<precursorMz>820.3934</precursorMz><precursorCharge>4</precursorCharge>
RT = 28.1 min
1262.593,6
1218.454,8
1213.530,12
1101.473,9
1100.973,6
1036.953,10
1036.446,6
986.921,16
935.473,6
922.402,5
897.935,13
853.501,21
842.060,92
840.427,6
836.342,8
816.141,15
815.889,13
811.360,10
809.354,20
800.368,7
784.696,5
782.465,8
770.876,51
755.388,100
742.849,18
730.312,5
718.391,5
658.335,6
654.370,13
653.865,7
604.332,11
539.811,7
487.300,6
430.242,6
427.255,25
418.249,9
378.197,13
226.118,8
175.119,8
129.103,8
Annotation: 175.119: y1 +R, 430.242: y4 +PAS, 658.335: y6 +PM, 755.388: y7 +P, 378.197: y7++, 742.849: y15++, 800.368: y16++ +D, 922.402: y18++ +ED, 986.921: y19++ +E, 1036.446: y20++ +V, 1100.973: y21++ +E, 1213.530: y23++ +PQ, 809.354: y23+++, 654.370: b6, 782.465: b7 +K, 853.501: b8 +A, 427.255: b8++, 539.811: b10++ +PQ, 604.332: b11++ +E, 653.865: b12++ +V, 718.391: b13++ +E, 840.427: b15++ +ED, 897.935: b16++ +D, 1262.593: b24++, 842.060: b24+++, 418.249: b8-H2O++, 815.889: prec-H2O++++, 816.141: prec-NH3++++, 226.118: int PQ, 1036.953: y20++ M+1, 1101.473: y21++ M+1
Shortlist:
- AAVRQQKAPQEVEEDDGRSGAGEDPPMPASR 0.90
Molecular formula: C133H216N44O51S; Calculated mass: 3277.5382 Da; Error: +1.9 ppm; Explained intensity: 82%; Taxon: Homo sapiens; Residues whose order the peaks leave open: A1-Q6, P9-Q10, E14-D15, G17-D24, P26-M27, P28-S30

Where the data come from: The sample derives from Homo sapiens. Sample conditions: strain: K562; material: cytoplasmic fraction; extract: total protein; method: nanoLC-MS/MS Q Exactive Plus, data-dependent; fraction: unfractionated. The digest was prepared with trypsin. Fragmentation | HCD.